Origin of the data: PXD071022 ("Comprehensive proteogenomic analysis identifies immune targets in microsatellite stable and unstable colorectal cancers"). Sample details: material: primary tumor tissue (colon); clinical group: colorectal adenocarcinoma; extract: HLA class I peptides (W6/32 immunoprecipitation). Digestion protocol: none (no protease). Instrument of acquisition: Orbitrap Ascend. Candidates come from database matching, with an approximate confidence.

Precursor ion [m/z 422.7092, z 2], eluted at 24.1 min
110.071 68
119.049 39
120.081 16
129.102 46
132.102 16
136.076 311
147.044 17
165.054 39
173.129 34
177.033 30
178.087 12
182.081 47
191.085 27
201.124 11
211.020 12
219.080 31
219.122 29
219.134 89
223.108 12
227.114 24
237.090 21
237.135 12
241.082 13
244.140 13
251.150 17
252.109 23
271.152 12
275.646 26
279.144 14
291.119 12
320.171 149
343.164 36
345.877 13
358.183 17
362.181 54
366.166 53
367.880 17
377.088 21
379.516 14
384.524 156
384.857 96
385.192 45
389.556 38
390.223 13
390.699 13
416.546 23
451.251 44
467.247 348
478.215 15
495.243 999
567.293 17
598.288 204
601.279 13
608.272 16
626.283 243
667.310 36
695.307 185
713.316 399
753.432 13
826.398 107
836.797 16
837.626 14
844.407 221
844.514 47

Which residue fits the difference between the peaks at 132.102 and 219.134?
Between the peaks lies a gap of 87.032, matching serine (S), for which the residue mass is 87.032.

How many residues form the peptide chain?
It has 8 residues.

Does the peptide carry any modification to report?
None to report.

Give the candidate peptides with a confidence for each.
SRGGHMSL (0.99)

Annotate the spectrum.
110.071 -> immonium H | 132.102 -> y1 | 191.085 -> int. MS-CO | 201.124 -> y2-H2O | 219.080 -> int. MS | 219.134 -> y2 | 227.114 -> b2-NH3 | 244.140 -> b2 | 252.109 -> int. GGH | 271.152 -> int. RGG | 358.183 -> b4 | 467.247 -> a5 | 478.215 -> b5-NH3 | 495.243 -> b5 | 598.288 -> a6 | 601.279 -> y6 | 608.272 -> b6-H2O | 626.283 -> b6 | 695.307 -> b7-H2O | 713.316 -> b7 | 844.407 -> prec

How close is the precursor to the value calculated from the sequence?
m/z (calc) = 422.7083; error = +2.0 ppm.

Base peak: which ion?
The peak at m/z 495.243 comes from b5, that is, the first 5 residues (SRGGH), charge 1+.

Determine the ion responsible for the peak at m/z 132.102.
m/z 132.102, ion y1, the last residue (L), charge 1+.